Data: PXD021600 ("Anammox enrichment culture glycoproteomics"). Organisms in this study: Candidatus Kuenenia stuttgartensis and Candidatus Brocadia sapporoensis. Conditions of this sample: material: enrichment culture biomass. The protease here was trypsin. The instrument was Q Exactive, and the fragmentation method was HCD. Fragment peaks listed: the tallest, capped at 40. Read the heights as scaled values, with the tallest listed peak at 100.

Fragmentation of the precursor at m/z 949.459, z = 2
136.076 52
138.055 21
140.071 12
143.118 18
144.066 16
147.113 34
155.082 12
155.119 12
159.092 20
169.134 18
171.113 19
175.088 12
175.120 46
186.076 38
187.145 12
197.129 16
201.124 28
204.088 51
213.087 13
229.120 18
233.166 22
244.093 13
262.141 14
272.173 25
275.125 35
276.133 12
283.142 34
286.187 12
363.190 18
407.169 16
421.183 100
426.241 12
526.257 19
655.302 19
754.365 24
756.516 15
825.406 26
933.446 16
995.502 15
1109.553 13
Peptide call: LFDPGQMNAVAVEYTDK
Match confidence: very high, 99%
PTMs: none
Molecular formula: C84H128N20O28S
Bonds covered: 9 of 16
Protein: Protein GrpE (grpE, Q1Q022)
Position in protein: 260-276
Protein's organism: Kuenenia stuttgartiensis
Observed mass: 1896.903 Da
What each peak is: {"imm Y": 136.076, "y1": 147.113, "a2": 233.166, "y2": 262.141, "internal PGQ": 283.142, "y3": 363.190, "y4": 526.257, "y5": 655.302, "y6": 754.365, "y7": 825.406, "y9": 995.502, "y10": 1109.553}